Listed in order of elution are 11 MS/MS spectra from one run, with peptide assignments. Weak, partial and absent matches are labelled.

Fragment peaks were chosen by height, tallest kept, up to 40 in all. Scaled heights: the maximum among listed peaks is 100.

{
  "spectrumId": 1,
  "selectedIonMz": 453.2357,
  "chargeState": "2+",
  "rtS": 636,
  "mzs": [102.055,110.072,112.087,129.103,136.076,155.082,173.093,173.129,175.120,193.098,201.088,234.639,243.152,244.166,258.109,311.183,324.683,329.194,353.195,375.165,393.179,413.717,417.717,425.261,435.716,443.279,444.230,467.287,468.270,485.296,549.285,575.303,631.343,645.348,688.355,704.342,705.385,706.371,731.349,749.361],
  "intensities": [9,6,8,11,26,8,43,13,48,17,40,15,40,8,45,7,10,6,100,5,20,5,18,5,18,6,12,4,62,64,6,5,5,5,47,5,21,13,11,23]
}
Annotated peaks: 175.120 -> y1, 485.296 -> y4, 243.152 -> y4^2, 324.683 -> y5^2, 705.385 -> y6, 353.195 -> y6^2, 417.717 -> y7^2, 201.088 -> b2, 258.109 -> b3, 731.349 -> b7, 467.287 -> y4-H2O, 468.270 -> y4-NH3, 234.639 -> y4-NH3^2, 688.355 -> y6-NH3, 173.093 -> a2, 444.230 -> precursor-H2O^2, 155.082 -> int. PG, 311.183 -> int. PGR, 375.165 -> int. GYPG, 102.055 -> Imm-E, 112.087 -> Imm-R-NH3, 136.076 -> Imm-Y
Possible peptides:
* AEGYPGRR	99%
Intensity explained: 78%; Cleavages seen: 5 of 7; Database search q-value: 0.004

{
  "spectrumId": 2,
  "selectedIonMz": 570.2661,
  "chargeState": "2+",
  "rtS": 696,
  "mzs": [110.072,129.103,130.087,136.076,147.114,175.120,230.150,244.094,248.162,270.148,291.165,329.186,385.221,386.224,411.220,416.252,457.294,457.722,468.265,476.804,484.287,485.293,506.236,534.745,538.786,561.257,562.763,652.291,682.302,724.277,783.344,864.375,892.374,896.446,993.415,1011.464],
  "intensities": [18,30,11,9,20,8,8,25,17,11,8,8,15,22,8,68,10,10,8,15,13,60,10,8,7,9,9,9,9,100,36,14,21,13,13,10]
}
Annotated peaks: 147.114 -> y1, 248.162 -> y2, 416.252 -> y4, 682.302 -> y6, 783.344 -> y7, 896.446 -> y8, 1011.464 -> y9, 506.236 -> y9^2, 534.745 -> y10^2, 244.094 -> b3, 724.277 -> b7, 892.374 -> b9, 993.415 -> b10, 129.103 -> y1-H2O, 130.087 -> y1-NH3, 230.150 -> y2-H2O, 864.375 -> a9, 561.257 -> precursor-H2O^2, 270.148 -> int. PAT
Possible peptides:
* AGDITEDPATK + a sodium ion in place of a proton (+21.982 Da) (site open)	90%
Source protein: Quinone-modifying oxidoreductase subunit QmoA (SAMN02745219_03059, A0A1M6L541); Residues: 314-324

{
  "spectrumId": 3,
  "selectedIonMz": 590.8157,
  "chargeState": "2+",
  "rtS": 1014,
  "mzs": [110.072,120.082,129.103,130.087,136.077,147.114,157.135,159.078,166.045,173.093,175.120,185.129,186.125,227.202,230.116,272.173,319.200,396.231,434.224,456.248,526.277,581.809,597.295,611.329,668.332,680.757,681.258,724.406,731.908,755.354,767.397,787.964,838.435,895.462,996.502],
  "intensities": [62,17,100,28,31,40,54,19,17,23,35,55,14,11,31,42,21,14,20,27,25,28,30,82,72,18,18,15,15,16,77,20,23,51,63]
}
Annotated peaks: 147.114 -> y1, 319.200 -> y3, 434.224 -> y4, 597.295 -> y5, 668.332 -> y6, 767.397 -> y7, 838.435 -> y8, 895.462 -> y9, 996.502 -> y10, 185.129 -> b2, 129.103 -> y1-H2O, 130.087 -> y1-NH3, 396.231 -> b5-H2O, 157.135 -> a2, 581.809 -> precursor-H2O^2, 159.078 -> int. TG, 173.093 -> int. AT, 230.116 -> int. ATG, 136.077 -> Imm-Y
Possible peptides:
* LATGAVAYDATK	99%
Intensity explained: 64%; Cleavages seen: 9 of 11; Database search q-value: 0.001; Source protein: Putative adenylylsulfate reductase-associated electron transfer protein QmoB (SAMN02745219_03060, A0A1M6L585); Residues: 246-257

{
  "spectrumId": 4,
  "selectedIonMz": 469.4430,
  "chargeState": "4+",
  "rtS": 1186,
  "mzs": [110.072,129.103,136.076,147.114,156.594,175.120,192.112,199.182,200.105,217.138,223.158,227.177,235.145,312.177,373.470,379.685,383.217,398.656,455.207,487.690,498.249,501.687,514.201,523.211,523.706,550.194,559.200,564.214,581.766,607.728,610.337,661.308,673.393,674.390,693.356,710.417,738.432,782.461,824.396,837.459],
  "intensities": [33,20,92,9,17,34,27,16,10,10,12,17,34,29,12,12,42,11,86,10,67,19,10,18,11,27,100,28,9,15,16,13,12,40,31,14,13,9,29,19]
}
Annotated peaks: 175.120 -> y1, 312.177 -> y2, 156.594 -> y2^2, 383.217 -> y3, 192.112 -> y3^2, 498.249 -> y4, 661.308 -> y5, 379.685 -> y6^2, 559.200 -> b10^2, 607.728 -> b11^2, 550.194 -> b10-H2O^2, 110.072 -> Imm-H, 136.076 -> Imm-Y
Possible peptides:
* DHAGVGTYYDPYDAHR plus a calcium ion in place of two protons (+37.947 Da), site not determined	40%

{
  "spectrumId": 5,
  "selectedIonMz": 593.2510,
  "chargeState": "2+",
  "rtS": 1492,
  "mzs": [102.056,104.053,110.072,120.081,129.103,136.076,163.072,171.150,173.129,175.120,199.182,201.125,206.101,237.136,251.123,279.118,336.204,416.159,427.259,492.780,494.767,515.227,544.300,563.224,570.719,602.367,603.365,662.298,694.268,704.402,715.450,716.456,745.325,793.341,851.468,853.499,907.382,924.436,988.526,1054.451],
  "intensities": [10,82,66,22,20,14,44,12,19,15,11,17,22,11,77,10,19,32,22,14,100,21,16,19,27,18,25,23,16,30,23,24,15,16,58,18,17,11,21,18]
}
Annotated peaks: 163.072 -> y2, 907.382 -> y8, 1054.451 -> y9, 279.118 -> b2, 694.268 -> b5, 793.341 -> b6, 251.123 -> a2, 416.159 -> int. DYH, 515.227 -> int. DYHV, 563.224 -> int. FDYH, 102.056 -> Imm-E, 104.053 -> Imm-M, 110.072 -> Imm-H, 120.081 -> Imm-F, 136.076 -> Imm-Y
Possible peptides:
* MFDYHVTESG	85%
Intensity explained: 44%; Cleavages seen: 5 of 9; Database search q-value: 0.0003

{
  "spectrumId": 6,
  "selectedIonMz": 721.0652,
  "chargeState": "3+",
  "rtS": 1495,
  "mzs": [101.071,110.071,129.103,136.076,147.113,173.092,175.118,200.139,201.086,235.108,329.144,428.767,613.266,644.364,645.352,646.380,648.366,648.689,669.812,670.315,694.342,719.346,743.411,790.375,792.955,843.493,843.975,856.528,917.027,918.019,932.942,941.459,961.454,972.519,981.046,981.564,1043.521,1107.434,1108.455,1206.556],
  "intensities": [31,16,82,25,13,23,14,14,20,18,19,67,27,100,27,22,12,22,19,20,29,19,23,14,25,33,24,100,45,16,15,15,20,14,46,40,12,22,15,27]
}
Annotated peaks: 175.118 -> y1, 646.380 -> y5, 856.528 -> y7, 428.767 -> y7^2, 792.955 -> y14^2, 843.493 -> y15^2, 917.027 -> y16^2, 981.046 -> y17^2, 201.086 -> b2, 329.144 -> b3, 790.375 -> b7, 1043.521 -> b10, 173.092 -> a2, 101.071 -> Imm-Q, 136.076 -> Imm-Y
Possible peptides:
* AEQFTGRPGVYVPLKETIR	99%
Intensity explained: 43%; Cleavages seen: 9 of 18; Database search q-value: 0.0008; Source protein: ATP synthase subunit beta (atpD, A0A1M6HP77); Residues: 410-428

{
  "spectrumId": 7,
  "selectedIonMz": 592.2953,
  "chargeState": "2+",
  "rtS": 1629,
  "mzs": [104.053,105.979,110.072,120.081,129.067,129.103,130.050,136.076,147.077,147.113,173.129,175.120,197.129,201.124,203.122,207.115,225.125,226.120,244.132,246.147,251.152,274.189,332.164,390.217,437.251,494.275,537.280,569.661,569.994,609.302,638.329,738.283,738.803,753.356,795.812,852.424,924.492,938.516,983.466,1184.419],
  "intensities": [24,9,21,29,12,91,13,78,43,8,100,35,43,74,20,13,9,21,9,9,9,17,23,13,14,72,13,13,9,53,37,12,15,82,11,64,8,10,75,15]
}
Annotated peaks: 175.120 -> y1, 537.280 -> y5, 638.329 -> y6, 753.356 -> y7, 852.424 -> y8, 983.466 -> y9, 201.124 -> b2, 332.164 -> b3, 173.129 -> a2, 104.053 -> Imm-M, 120.081 -> Imm-F
Possible peptides:
* SIMVDTFGTGR	99%
Intensity explained: 45%; Cleavages seen: 6 of 10; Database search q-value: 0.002; Source protein: S-adenosylmethionine synthase (metK, A0A1M6I210); Residues: 321-331

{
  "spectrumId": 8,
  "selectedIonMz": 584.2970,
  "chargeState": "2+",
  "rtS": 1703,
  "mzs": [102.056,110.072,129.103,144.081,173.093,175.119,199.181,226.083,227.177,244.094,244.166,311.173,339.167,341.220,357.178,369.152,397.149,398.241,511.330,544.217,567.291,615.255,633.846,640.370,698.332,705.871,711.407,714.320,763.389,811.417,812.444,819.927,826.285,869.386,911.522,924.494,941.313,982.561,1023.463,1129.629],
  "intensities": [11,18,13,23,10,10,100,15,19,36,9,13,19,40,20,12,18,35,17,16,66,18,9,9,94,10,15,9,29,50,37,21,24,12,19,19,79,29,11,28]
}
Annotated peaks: 175.119 -> y1, 567.291 -> y5, 698.332 -> y6, 811.417 -> y7, 924.494 -> y8, 244.094 -> b2, 357.178 -> b3, 226.083 -> b2-H2O, 339.167 -> b3-H2O, 102.056 -> a1, 341.220 -> int. NLL
Possible peptides:
* ENLLMGAYTR	99%
Intensity explained: 37%; Cleavages seen: 5 of 9; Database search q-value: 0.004

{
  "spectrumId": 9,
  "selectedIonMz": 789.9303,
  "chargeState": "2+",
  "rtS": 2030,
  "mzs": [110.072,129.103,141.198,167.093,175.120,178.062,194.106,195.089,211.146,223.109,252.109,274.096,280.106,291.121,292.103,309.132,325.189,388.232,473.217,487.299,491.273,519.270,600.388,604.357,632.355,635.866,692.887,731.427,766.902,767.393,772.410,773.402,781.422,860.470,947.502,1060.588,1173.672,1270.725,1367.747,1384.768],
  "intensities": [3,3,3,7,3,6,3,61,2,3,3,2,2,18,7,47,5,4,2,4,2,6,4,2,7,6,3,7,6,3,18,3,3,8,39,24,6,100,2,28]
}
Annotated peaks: 175.120 -> y1, 388.232 -> y4, 487.299 -> y5, 600.388 -> y6, 731.427 -> y7, 860.470 -> y8, 947.502 -> y9, 1060.588 -> y10, 1173.672 -> y11, 1270.725 -> y12, 635.866 -> y12^2, 1384.768 -> y13, 692.887 -> y13^2, 195.089 -> b2, 309.132 -> b3, 519.270 -> b5, 632.355 -> b6, 1367.747 -> y13-NH3, 291.121 -> b3-H2O, 292.103 -> b3-NH3, 167.093 -> a2, 491.273 -> a5, 604.357 -> a6, 781.422 -> precursor-NH3^2, 211.146 -> int. PL, 252.109 -> int. HN, 325.189 -> int. NPL, 110.072 -> Imm-H
Possible peptides:
* GHNPLLSEMIVAAAR	99%
Intensity explained: 88%; Cleavages seen: 11 of 14; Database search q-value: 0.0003

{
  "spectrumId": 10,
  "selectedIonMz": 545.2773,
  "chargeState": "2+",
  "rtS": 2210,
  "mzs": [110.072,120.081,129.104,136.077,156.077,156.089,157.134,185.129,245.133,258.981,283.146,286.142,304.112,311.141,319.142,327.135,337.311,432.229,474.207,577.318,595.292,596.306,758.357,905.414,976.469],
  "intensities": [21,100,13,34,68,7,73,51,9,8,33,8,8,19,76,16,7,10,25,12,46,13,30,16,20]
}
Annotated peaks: 156.077 -> y1, 319.142 -> y2, 432.229 -> y3, 595.292 -> y4, 758.357 -> y5, 905.414 -> y6, 976.469 -> y7, 185.129 -> b2, 157.134 -> a2, 283.146 -> int. FY-CO, 311.141 -> int. FY, 327.135 -> int. YY, 474.207 -> int. FYY, 110.072 -> Imm-H, 120.081 -> Imm-F, 136.077 -> Imm-Y
Possible peptides:
* LAFYYLYH	99%
Intensity explained: 88%; Cleavages seen: 7 of 7; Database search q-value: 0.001; Source protein: Heterodisulfide reductase (GFC01_12475, A0A6N7ISK2); Residues: 121-128

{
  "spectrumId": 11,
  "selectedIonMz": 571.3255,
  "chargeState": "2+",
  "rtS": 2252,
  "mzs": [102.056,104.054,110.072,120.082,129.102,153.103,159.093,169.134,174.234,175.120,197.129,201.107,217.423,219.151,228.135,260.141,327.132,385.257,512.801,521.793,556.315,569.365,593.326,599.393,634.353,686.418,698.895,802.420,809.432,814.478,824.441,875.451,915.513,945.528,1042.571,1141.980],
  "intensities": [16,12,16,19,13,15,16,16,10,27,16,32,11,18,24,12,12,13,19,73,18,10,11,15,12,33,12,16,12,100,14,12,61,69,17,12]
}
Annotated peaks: 175.120 -> y1, 385.257 -> y3, 599.393 -> y5, 686.418 -> y6, 814.478 -> y8, 945.528 -> y9, 1042.571 -> y10, 521.793 -> y10^2, 197.129 -> b2, 169.134 -> a2, 104.054 -> Imm-M
Possible peptides:
* VPMGASTIPLR	99%
Intensity explained: 48%; Cleavages seen: 7 of 10; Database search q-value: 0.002; Source protein: Dissimilatory adenylylsulfate reductase beta subunit (SAMN02745219_03057, A0A1M6L4Y0); Residues: 71-81

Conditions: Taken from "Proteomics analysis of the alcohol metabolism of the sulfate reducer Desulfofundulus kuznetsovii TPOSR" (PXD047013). The biological source of the sample is Desulfofundulus sp. TPOSR. Enzymatic digestion was performed using trypsin. Instrument and fragmentation method: Orbitrap Exploris 480, HCD.